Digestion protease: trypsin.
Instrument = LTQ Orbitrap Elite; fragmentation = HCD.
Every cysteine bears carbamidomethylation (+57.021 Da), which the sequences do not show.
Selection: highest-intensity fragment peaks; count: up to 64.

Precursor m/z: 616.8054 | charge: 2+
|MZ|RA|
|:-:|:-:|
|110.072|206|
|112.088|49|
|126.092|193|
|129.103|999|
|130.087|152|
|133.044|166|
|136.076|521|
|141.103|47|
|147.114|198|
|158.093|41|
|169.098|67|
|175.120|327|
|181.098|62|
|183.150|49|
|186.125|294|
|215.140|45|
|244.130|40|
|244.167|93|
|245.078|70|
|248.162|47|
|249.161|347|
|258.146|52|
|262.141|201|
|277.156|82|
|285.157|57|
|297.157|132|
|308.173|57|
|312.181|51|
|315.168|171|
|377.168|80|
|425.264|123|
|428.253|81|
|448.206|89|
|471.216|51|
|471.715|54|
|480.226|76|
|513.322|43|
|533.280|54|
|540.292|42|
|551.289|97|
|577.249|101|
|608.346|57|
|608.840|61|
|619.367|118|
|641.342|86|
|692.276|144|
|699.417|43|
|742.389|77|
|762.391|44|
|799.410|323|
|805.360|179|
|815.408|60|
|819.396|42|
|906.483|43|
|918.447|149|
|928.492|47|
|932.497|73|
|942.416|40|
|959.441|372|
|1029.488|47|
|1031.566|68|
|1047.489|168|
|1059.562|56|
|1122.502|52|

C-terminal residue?
Lysine, written K.

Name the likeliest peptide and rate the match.
1) GKELLDEAN[Deamidated]DK	very high, 99%

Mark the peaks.
y1-H2O = 129.103, y1-NH3 = 130.087, y1 = 147.114, b2-NH3 = 169.098, b2 = 186.125, y2-H2O = 244.130, y2 = 262.141, b3-H2O = 297.157, b3 = 315.168, y3 = 377.168, b4 = 428.253, y4 = 448.206, y5 = 577.249, y6 = 692.276, y7 = 805.360, y8 = 918.447, y9-H2O = 1029.488, y9 = 1047.489

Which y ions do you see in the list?
y1, y2, y3, y4, y5, y6, y7, y8 and y9.

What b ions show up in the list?
b2, b3 and b4.